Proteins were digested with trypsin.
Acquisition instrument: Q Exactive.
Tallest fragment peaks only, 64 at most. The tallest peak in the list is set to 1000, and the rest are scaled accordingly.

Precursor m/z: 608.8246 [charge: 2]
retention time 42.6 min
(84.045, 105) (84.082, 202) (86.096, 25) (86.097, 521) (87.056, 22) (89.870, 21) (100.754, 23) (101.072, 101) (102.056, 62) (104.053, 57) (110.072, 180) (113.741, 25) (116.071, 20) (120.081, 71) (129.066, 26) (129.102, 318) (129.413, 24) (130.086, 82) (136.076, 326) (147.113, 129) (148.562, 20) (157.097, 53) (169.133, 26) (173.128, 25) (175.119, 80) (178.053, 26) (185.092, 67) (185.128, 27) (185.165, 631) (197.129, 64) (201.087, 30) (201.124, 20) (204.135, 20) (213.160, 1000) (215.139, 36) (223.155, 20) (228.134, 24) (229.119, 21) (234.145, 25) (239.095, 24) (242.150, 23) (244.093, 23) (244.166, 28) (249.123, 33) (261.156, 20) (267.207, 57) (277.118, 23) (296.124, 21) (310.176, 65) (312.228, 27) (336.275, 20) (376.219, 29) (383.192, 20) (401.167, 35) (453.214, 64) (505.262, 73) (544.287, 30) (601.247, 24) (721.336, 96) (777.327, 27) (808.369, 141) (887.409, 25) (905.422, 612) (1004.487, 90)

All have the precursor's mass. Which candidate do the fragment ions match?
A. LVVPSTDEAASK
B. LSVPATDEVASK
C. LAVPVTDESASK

Which one? A, LVVPSTDEAASK. The b and y ions that match come to 11 for A, 3 for B and 3 for C.

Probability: 0.99
Peak assignments: 84.045 = Imm-E-H2O, 84.082 = Imm-K-NH3, 86.096 = Imm-L/I, 102.056 = Imm-E, 129.102 = y1-H2O, 130.086 = y1-NH3, 147.113 = y1, 157.097 = internal PS-CO, 169.133 = internal VP-CO, 185.092 = internal PS, 185.165 = a2, 197.129 = internal VP, 201.087 = internal EA, 213.160 = b2, 234.145 = y2, 312.228 = b3, 376.219 = y4, 401.167 = internal PSTD, 453.214 = y9++, 505.262 = y5, 601.247 = internal PSTDEA, 721.336 = y7, 808.369 = y8, 887.409 = y9-H2O, 905.422 = y9, 1004.487 = y10